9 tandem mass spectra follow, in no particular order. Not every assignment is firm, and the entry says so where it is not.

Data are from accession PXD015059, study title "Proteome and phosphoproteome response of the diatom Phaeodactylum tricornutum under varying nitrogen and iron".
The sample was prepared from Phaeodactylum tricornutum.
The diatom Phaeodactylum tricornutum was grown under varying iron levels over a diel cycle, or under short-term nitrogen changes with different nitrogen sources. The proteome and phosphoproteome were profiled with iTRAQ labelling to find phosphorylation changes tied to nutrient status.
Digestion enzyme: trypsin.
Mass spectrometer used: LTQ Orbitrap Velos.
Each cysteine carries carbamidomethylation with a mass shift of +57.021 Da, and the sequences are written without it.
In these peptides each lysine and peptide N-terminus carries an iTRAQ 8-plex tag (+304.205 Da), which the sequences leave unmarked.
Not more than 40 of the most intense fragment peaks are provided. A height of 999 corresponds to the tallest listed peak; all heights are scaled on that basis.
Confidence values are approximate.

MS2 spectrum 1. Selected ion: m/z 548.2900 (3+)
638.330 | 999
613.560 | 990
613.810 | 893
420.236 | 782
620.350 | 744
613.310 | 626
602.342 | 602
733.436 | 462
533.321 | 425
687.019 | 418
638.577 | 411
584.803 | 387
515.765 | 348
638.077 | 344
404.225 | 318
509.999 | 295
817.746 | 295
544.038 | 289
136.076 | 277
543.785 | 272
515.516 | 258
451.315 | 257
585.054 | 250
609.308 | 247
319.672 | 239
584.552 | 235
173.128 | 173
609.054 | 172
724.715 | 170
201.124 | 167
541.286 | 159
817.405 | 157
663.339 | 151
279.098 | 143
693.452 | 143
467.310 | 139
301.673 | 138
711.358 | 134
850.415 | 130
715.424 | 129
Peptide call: DHATYLPHTAGR
Match confidence: moderate
Runners-up: none
Ion assignments:
m/z 638.330: y6
m/z 420.236: b1
m/z 404.225: y4
m/z 136.076: Imm-Y
m/z 543.785: y10++
m/z 319.672: y6++
m/z 541.286: y5

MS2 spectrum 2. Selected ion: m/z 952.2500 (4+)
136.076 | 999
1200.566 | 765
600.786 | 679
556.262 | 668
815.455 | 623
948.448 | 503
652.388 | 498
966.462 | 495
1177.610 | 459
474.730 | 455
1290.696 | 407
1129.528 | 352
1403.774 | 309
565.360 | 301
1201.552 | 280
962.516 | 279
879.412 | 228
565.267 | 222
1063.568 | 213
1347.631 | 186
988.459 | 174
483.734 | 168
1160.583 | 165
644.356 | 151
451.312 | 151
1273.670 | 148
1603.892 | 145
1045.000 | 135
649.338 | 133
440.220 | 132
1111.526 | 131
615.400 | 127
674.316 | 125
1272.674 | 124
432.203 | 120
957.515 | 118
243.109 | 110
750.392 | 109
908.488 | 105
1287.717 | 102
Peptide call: SAADTESYAFSADINQLLSLIINTFYSNK isolated at M+1
Match confidence: very strong
Runners-up: none
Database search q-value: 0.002 | Protein: Histidine kinase/HSP90-like ATPase domain-containing protein (PHATRDRAFT_55230, B7GES3)
Ion assignments:
m/z 136.076: Imm-Y
m/z 1200.566: b9
m/z 815.455: y4
m/z 948.448: b7-H2O
m/z 652.388: y3
m/z 966.462: b7
m/z 1177.610: y7
m/z 1290.696: y8
m/z 1129.528: b8
m/z 1403.774: y9
m/z 565.360: y2
m/z 962.516: y5
m/z 1063.568: y6
m/z 1347.631: b10
m/z 1160.583: y7-NH3
m/z 451.312: y1
m/z 1273.670: y8-NH3
m/z 1603.892: y11
m/z 649.338: b4
m/z 1111.526: b8-H2O
m/z 1272.674: y8-H2O
m/z 243.109: NQ internal
m/z 750.392: b5

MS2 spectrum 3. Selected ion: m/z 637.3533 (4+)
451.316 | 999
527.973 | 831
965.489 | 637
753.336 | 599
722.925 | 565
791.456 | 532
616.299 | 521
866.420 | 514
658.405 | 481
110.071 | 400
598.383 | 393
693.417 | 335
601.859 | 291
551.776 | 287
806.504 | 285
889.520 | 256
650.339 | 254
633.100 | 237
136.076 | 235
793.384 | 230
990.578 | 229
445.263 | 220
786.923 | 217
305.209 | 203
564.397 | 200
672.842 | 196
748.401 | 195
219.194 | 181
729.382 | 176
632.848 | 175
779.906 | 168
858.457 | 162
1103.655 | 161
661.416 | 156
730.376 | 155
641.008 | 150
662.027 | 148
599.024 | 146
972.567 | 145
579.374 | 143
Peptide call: CTADLVHEIITVGPHFK isolated at M+1
Match confidence: very strong
Runners-up: none
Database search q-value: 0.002 | Protein: 60S ribosomal protein L7 (PTTT1_LOCUS23247, A0A8J9T5X0)
Ion assignments:
m/z 451.316: y1
m/z 527.973: y11+++
m/z 722.925: y10++
m/z 791.456: y11++
m/z 658.405: y9++
m/z 110.071: Imm-H
m/z 598.383: y2
m/z 601.859: y8++
m/z 889.520: y5
m/z 633.100: parent-NH3++++ 13C
m/z 445.263: y5++
m/z 632.848: parent-NH3++++

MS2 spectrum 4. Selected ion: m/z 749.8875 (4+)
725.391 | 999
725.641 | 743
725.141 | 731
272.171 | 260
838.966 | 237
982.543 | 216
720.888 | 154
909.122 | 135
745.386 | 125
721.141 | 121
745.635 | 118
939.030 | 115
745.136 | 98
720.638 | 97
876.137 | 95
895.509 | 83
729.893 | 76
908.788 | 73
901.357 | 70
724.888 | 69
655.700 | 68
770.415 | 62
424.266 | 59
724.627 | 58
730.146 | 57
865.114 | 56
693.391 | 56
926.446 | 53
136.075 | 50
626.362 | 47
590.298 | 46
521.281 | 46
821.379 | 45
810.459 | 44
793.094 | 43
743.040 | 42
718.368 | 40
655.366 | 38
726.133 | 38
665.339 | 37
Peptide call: TDS(+79.97)SGSLSSLGSFDRPAKIEPR isolated at M+1
Match confidence: weak
Runners-up: TDSS(+79.97)GSLSSLGSFDRPAKIEPR isolated at M+1 (very weak); T(+79.97)DSSGSLSSLGSFDRPAKIEPR isolated at M+1 (very weak)
The doubt is over which residue is modified.
Protein: Uncharacterized protein (PHATRDRAFT_42513, B7FRJ4)
Ion assignments, assuming the first:
m/z 725.391: parent-H3PO4++++ 13C
m/z 725.641: parent-H3PO4++++ 13C2
m/z 725.141: parent-H3PO4++++
m/z 272.171: y2
m/z 838.966: y12++
m/z 982.543: y15++
m/z 909.122: b20+++ 13C
m/z 745.386: parent-NH3++++
m/z 745.635: parent-NH3++++ 13C
m/z 939.030: y14++
m/z 745.136: parent-H2O++++
m/z 895.509: y13++
m/z 908.788: b20+++
m/z 901.357: b6-H2O
m/z 655.700: y15+++ 13C
m/z 424.266: y8+++
m/z 626.362: y14+++
m/z 590.298: b3-H3PO4
m/z 521.281: b2
m/z 821.379: b6-H3PO4
m/z 810.459: y11++
m/z 655.366: y15+++

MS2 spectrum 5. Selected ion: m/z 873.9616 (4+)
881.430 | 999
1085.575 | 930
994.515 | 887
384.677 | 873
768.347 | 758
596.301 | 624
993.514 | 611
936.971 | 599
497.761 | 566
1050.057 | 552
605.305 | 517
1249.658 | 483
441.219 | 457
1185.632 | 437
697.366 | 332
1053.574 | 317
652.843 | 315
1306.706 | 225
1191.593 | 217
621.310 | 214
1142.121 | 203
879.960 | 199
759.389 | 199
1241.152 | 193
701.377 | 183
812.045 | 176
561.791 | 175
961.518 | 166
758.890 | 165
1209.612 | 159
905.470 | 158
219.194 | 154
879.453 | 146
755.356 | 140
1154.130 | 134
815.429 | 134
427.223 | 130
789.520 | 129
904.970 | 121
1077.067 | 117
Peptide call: HGWSHRLAGAFHFFWLAFGSSTIDRQR isolated at M+1
Match confidence: very weak
Runners-up: none
Ion assignments:
m/z 1306.706: b9
m/z 905.470: b13++ 13C
m/z 904.970: b13++

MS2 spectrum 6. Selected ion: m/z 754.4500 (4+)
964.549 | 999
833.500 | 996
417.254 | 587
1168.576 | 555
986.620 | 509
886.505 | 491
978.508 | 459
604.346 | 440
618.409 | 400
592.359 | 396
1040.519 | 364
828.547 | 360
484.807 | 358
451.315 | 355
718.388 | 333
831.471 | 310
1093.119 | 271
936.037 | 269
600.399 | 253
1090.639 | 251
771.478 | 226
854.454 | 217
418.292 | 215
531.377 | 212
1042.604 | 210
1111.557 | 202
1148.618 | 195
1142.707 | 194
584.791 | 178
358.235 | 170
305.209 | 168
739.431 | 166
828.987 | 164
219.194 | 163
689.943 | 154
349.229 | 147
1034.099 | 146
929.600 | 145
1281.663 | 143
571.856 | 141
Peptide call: ILSPITGVGVDDYKLPGEVK isolated at M+2
Match confidence: very strong
Runners-up: none
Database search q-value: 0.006 | Protein: Uncharacterized protein (PHATRDRAFT_44924, B7FW47)
Ion assignments:
m/z 964.549: y12++
m/z 833.500: y5
m/z 417.254: y5++
m/z 986.620: b7
m/z 886.505: y10++
m/z 618.409: b3
m/z 828.547: b5
m/z 451.315: y1
m/z 1093.119: y15++
m/z 936.037: y11++
m/z 600.399: b3-H2O
m/z 1090.639: b15++
m/z 771.478: y8++
m/z 418.292: b1
m/z 531.377: b2
m/z 1042.604: y14++
m/z 1142.707: b9
m/z 305.209: cleaved tag
m/z 828.987: y9++
m/z 689.943: y7++
m/z 1034.099: b14++
m/z 929.600: b6

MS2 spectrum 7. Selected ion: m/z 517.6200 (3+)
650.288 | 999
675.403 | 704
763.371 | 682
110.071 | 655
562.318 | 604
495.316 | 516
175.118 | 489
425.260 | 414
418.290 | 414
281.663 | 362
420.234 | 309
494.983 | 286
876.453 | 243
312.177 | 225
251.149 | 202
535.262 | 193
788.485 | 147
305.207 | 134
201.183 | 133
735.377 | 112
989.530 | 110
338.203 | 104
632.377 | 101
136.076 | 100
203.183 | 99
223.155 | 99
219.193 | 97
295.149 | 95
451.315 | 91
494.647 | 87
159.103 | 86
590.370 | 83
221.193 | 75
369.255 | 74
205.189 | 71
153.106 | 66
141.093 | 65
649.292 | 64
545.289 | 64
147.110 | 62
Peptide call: DN(+0.98)DLILHLHR
Match confidence: very strong
Runners-up: none
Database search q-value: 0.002 | Protein: Ribulose bisphosphate carboxylase large chain (rbcL, Q9TK52)
Ion assignments:
m/z 650.288: b3
m/z 675.403: y5
m/z 763.371: b4
m/z 110.071: Imm-H
m/z 562.318: y4
m/z 175.118: y1
m/z 425.260: y3
m/z 281.663: y4++
m/z 420.234: b1
m/z 876.453: b5
m/z 312.177: y2
m/z 251.149: LH internal
m/z 535.262: b2
m/z 788.485: y6
m/z 735.377: a4
m/z 989.530: b6
m/z 338.203: y5++
m/z 223.155: LH-CO internal
m/z 295.149: y2-NH3
m/z 545.289: y4-NH3

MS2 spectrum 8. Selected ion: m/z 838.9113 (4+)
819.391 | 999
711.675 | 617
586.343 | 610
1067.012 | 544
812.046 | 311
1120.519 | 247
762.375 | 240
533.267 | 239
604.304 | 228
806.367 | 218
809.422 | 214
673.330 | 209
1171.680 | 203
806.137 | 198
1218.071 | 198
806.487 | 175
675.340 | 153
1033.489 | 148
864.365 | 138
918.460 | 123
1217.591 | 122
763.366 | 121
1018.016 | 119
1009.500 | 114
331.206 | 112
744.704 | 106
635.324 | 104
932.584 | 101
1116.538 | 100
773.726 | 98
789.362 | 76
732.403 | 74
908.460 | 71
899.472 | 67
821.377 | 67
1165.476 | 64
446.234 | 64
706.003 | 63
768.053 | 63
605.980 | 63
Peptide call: RSTSRPVT(+79.97)PPPGPTSDDVSDVGSAASDVGR isolated at M+1
Match confidence: very weak
Runners-up: RSTS(+79.97)RPVTPPPGPTSDDVSDVGSAASDVGR isolated at M+1 (very weak); RS(+79.97)TSRPVTPPPGPTSDDVSDVGSAASDVGR isolated at M+1 (very weak); RST(+79.97)SRPVTPPPGPTSDDVSDVGSAASDVGR isolated at M+1 (very weak)
The doubt is over which residue is modified.
Protein: Uncharacterized protein (PHATRDRAFT_39734, B7G9H1)
Ion assignments, assuming the first:
m/z 819.391: y9
m/z 711.675: b17+++
m/z 586.343: b8-H3PO4++
m/z 1067.012: b17++
m/z 812.046: b20+++
m/z 1120.519: y12
m/z 762.375: y8
m/z 533.267: y5
m/z 604.304: y6
m/z 809.422: b12++
m/z 673.330: b16+++
m/z 1171.680: b8-H3PO4
m/z 675.340: y7
m/z 1033.489: y11
m/z 918.460: y10
m/z 1217.591: b20++
m/z 1018.016: b17-H3PO4++
m/z 1009.500: b16++
m/z 331.206: y3
m/z 744.704: b18+++
m/z 635.324: b8++
m/z 1116.538: b18++
m/z 773.726: b19+++
m/z 908.460: b14++
m/z 899.472: b14-H2O++
m/z 446.234: y4
m/z 605.980: b14+++

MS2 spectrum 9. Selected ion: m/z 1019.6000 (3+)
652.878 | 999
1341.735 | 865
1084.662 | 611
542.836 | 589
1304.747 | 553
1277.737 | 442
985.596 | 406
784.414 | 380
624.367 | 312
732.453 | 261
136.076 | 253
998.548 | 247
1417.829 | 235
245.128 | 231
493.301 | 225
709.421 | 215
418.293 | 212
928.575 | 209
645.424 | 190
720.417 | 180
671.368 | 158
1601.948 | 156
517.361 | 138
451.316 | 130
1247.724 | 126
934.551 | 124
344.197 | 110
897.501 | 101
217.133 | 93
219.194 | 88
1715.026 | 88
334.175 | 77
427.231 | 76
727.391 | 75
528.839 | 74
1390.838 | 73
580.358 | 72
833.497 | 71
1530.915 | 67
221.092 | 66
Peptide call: IVQSPVGVYGLLALPFVTLGM(+15.99)EK isolated at M+1
Match confidence: very strong
Runners-up: none
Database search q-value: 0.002 | Protein: Uncharacterized protein (PTTT1_LOCUS22132, A0A8J9SLI5)
Ion assignments:
m/z 1341.735: y9
m/z 1084.662: b8
m/z 1304.747: b10
m/z 1277.737: y9-CH4SO
m/z 985.596: b7
m/z 784.414: y4
m/z 732.453: b4
m/z 136.076: Imm-Y
m/z 998.548: y6
m/z 1417.829: b11
m/z 245.128: PF internal
m/z 418.293: b1
m/z 928.575: b6
m/z 645.424: b3
m/z 720.417: y4-CH4SO
m/z 671.368: y9++
m/z 1601.948: b13
m/z 517.361: b2
m/z 451.316: y1
m/z 1247.724: b9
m/z 934.551: y6-CH4SO
m/z 344.197: PFV internal
m/z 897.501: y5
m/z 217.133: PF-CO internal
m/z 1715.026: b14
m/z 334.175: YGL internal
m/z 727.391: y3
m/z 580.358: y2
m/z 833.497: y5-CH4SO
m/z 1530.915: b12
m/z 221.092: YG internal